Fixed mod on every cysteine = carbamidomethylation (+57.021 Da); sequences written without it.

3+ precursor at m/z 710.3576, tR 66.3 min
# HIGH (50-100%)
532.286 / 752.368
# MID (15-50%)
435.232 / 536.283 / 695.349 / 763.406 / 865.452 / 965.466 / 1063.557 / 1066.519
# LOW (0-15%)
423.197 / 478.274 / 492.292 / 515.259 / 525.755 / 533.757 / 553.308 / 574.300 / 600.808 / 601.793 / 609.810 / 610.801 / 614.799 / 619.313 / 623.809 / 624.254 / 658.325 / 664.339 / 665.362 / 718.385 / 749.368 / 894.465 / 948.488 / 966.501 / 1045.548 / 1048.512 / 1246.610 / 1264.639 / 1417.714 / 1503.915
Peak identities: 752.368 y6, 532.286 y4, 695.349 y5, 865.452 y7, 1066.519 b10, 763.406 b7, 536.283 b5, 1063.557 y9, 435.232 y3, 965.466 b9, 966.501 y8, 664.339 b6, 515.259 y4-NH3, 1045.548 y9-H2O, 423.197 b4, 1048.512 b10-H2O, 623.809 b12-H2O²⁺, 948.488 y8-H2O, 533.757 b10²⁺, 478.274 internal-HLQV, 492.292 internal-IHLQ, 1246.610 b12-H2O
Ranked matches:
* GDIHLQVSDTPTLGYPPYR: 0.99
PTMs: none | Elemental formula: C96H145N25O30 | Mass error: -3.7 ppm | Intensity explained: 84% | Backbone bonds with an ion: 12 of 18 | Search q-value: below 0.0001 | Precursor neutral mass: 2128.051 Da | Residues whose order the peaks leave open: G1-H4, S8-D9, P17-R19

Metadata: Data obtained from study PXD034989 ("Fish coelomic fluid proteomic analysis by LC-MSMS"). enzyme=trypsin. The instrument was timsTOF Pro.